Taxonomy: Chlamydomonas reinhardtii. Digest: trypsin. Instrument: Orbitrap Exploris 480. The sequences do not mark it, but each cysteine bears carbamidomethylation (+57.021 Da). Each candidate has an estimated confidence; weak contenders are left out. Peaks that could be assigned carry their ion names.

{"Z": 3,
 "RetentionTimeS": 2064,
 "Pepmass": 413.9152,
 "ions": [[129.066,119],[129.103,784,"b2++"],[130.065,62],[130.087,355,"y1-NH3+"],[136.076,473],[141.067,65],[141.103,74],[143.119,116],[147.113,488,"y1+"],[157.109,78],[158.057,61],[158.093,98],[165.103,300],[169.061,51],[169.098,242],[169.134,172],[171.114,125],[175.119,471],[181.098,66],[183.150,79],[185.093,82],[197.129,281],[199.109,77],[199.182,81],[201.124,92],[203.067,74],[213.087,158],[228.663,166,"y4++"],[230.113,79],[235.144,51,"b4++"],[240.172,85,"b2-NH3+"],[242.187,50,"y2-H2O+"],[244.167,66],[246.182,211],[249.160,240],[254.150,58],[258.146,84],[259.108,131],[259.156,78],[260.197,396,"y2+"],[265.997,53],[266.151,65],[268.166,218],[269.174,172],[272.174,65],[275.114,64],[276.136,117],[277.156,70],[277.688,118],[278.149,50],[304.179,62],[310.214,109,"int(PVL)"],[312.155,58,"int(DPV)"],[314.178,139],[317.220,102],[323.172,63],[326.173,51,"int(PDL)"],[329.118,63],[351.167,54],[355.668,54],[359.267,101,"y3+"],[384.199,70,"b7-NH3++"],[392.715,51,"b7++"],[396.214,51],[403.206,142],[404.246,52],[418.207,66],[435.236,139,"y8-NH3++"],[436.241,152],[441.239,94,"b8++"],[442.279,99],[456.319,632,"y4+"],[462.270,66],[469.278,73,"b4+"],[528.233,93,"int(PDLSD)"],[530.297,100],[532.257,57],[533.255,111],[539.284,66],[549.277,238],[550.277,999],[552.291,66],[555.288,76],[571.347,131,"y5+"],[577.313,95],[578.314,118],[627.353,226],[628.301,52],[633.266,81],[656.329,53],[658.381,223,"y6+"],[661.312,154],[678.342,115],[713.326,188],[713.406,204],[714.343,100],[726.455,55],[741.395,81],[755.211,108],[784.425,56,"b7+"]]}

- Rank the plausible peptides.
  * KKPDLSDPVLK [99%]

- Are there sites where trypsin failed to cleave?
  1, located after K1.